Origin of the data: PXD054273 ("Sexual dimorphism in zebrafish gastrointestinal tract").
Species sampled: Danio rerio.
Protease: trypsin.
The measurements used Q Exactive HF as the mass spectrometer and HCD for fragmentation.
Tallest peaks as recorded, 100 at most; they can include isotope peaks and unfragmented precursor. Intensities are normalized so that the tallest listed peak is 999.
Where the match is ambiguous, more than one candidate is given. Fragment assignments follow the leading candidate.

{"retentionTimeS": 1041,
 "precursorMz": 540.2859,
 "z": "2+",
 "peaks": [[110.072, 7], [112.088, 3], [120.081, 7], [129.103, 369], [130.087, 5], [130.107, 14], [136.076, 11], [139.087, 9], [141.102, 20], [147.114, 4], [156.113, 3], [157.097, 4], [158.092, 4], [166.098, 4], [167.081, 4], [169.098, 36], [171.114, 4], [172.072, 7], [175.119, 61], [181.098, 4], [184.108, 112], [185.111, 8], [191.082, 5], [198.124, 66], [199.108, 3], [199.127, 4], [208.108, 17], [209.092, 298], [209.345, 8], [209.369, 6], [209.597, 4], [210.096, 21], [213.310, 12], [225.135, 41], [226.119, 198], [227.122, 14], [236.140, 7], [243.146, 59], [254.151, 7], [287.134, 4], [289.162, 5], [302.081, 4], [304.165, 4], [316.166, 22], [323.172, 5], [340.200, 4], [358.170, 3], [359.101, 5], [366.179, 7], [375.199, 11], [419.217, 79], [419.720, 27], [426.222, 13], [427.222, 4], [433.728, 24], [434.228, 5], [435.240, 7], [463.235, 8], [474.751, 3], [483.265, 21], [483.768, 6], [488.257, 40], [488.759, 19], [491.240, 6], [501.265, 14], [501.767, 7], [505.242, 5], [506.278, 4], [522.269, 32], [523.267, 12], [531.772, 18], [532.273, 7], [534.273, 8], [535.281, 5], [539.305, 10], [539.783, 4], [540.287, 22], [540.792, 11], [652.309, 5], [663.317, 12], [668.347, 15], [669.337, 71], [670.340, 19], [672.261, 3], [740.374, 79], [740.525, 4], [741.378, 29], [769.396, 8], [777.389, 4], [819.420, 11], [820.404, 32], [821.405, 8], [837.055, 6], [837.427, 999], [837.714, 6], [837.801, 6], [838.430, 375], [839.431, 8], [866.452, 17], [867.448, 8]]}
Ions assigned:
m/z 175.119: y1
m/z 304.165: y2
m/z 375.199: y3
m/z 522.269: y4
m/z 669.337: y5
m/z 740.374: y6
m/z 837.427: y7
m/z 419.217: y7^2+
m/z 483.265: y8^2+
m/z 243.146: b2
m/z 340.200: b3
m/z 158.092: y1-NH3
m/z 287.134: y2-NH3
m/z 358.170: y3-NH3
m/z 505.242: y4-NH3
m/z 652.309: y5-NH3
m/z 819.420: y7-H2O
m/z 820.404: y7-NH3
m/z 474.751: y8-NH3^2+
m/z 225.135: b2-H2O
m/z 226.119: b2-NH3
m/z 323.172: b3-NH3
m/z 531.772: p-NH3^2+
m/z 540.287: p^2+
m/z 141.102: PA-CO internal
m/z 169.098: PA internal
m/z 316.166: PAF internal
m/z 366.179: AFF internal
m/z 463.235: PAFF internal
m/z 534.273: PAFFA internal
m/z 663.317: PAFFAE internal
m/z 112.088: R-NH3 immonium
m/z 120.081: F immonium
m/z 227.122: b2-NH3 13C
m/z 419.720: y7^2+ 13C
m/z 483.768: y8^2+ 13C
m/z 523.267: y4 13C
m/z 532.273: p-NH3^2+ 13C
m/z 535.281: PAFFA internal 13C
m/z 540.792: p^2+ 13C
m/z 670.340: y5 13C
m/z 741.378: y6 13C
m/z 821.405: y7-NH3 13C
m/z 838.430: y7 13C
m/z 839.431: y7 13C2
Ranked matches:
1. NKPAFFAER (0.99)
Molecular formula: C50H74N14O13; Theoretical neutral mass: 1078.5560 Da; Intensity explained: 66%; Protein match: Annexin A4 isoform X1 (anxa4, A0AC58GJ28); Protein positions: 247-255; Neutral mass: 1078.557 Da; Stretches of unproven order: none